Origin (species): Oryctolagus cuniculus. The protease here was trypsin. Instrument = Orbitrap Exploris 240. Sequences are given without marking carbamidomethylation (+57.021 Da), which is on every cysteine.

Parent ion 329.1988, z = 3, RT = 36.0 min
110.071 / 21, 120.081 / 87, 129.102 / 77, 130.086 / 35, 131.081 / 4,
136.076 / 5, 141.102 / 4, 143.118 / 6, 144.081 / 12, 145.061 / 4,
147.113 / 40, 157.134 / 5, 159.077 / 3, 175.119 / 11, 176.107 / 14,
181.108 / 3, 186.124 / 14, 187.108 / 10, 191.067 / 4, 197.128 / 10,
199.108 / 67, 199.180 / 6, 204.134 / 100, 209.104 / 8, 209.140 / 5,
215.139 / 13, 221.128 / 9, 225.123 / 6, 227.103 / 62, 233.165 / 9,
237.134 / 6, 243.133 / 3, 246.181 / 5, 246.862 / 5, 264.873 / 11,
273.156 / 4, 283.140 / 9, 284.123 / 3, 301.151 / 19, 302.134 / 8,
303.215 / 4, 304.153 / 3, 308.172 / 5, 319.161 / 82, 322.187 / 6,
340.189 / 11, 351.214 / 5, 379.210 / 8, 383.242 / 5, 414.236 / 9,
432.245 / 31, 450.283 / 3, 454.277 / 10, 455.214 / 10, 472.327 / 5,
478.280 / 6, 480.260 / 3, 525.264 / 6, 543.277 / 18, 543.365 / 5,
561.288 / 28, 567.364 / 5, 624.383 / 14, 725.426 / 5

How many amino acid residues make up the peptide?
A total of 9 residues.

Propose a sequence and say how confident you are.
LFTGLAHVK
Posterior probability: 99%

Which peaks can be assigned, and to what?
110.071: imm H
120.081: imm F
129.102: y1-H2O
130.086: y1-NH3
147.113: y1
233.165: a2
246.181: y2
308.172: internal-AHV
322.187: internal-LAH
379.210: internal-GLAH
383.242: y3
454.277: y4
567.364: y5
624.383: y6
725.426: y7